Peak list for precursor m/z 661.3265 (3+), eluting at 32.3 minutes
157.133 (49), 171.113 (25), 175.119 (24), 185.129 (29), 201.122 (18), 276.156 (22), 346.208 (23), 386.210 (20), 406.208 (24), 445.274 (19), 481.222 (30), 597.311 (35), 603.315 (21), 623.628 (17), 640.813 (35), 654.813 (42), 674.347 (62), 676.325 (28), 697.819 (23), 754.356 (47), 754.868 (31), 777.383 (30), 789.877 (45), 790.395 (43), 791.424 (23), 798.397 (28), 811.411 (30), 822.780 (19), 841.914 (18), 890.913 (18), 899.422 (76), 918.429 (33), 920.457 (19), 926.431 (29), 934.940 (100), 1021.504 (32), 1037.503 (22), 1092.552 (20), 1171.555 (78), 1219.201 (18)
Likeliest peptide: LADELRSEQEHAQAQEK
Reliability: confident
PTMs: none
Elemental formula: C81H132N26O32
Matched intensity: 61%
Bonds covered: 11 of 16
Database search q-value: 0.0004
Measured neutral mass: 1980.958 Da
Ion assignments: 157.133 = a(2); 185.129 = b(2); 276.156 = y(2); 386.210 = y(3)-H2O; 406.208 = y(7)^2+; 603.315 = y(5); 623.628 = y(16)^3+; 654.813 = b(11)^2+; 674.347 = y(6); 754.356 = b(13)^2+; 777.383 = y(13)^2+; 789.877 = b(14)^2+; 811.411 = y(7); 841.914 = y(14)^2+; 890.913 = y(15)-NH3^2+; 899.422 = y(15)^2+; 918.429 = b(16)^2+; 926.431 = y(16)-NH3^2+; 934.940 = y(16)^2+; 1171.555 = b(10)

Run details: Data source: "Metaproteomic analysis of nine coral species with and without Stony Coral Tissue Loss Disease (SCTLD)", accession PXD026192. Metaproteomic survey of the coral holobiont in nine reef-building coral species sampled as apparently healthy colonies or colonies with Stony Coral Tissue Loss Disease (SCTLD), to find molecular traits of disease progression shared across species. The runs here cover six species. enzyme=trypsin. The mass spectrometer was Orbitrap Fusion Lumos.